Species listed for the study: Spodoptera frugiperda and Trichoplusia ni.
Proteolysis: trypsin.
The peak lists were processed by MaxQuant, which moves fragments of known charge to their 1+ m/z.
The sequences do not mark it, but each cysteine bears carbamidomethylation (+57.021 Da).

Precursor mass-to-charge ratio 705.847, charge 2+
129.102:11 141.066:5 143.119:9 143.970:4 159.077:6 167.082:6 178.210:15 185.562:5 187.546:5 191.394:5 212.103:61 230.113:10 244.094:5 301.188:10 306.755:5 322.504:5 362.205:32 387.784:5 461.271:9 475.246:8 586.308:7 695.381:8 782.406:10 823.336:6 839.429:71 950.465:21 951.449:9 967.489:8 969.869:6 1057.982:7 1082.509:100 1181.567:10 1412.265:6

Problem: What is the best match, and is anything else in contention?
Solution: ASAVDQGSSFVGSAK
Certainty: confident

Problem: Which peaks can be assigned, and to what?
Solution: 1082.51 [y11], 839.43 [y9], 212.10 [b3-H2O], 362.21 [y4], 950.47 [y10-NH3], 129.10 [y1-H2O], 782.41 [y8], 1181.57 [y12], 230.11 [b3], 461.27 [y5], 695.38 [y7], 475.25 [y10-H2O^2], 967.49 [y10], 159.08 [b2], 141.07 [b2-H2O], 244.09 [internal DQ]